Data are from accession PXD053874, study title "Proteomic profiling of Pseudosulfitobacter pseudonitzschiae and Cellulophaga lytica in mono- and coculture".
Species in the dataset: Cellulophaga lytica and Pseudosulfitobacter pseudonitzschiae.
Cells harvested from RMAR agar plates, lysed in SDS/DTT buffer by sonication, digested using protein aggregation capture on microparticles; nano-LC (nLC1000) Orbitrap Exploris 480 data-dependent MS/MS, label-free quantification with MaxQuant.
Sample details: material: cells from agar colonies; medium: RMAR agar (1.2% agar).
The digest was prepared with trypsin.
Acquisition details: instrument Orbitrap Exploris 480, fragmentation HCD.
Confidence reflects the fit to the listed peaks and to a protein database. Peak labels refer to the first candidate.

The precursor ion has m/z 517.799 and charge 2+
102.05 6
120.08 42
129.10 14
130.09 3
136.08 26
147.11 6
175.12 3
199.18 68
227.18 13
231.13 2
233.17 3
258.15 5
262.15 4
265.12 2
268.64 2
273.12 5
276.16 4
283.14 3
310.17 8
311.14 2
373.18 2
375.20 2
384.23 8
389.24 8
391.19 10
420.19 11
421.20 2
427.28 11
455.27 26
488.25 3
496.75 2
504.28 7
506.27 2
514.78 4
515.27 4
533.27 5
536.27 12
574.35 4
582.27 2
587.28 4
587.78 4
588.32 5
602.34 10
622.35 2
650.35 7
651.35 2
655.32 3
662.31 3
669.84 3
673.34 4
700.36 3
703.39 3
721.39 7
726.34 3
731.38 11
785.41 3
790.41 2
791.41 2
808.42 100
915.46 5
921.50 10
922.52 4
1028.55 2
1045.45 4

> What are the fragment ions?
147.11 y1 +K; 276.16 y2 +E; 389.24 y3 +L; 650.35 y5 +NF; 721.39 y6 +A; 808.42 y7 +S; 921.50 y8 +I; 227.18 b2 +LI; 129.10 y1-H2O; 130.09 y1-NH3; 258.15 y2-H2O; 790.41 y7-H2O; 199.18 a2; 273.12 internal SAN; 375.20 internal NFL; 420.19 internal SANF; 102.05 immonium E; 120.08 immonium F

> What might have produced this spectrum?
LISANFLEK
Estimated probability: 0.99
Likely co-fragmented peptide: RLNAFEYFLNKHPEYK (4+), giving 310.17 y2; 384.23 b3; 455.27 b4; 536.27 y4; 602.34 b5; 731.38 b6; 915.46 y7; 1028.55 y8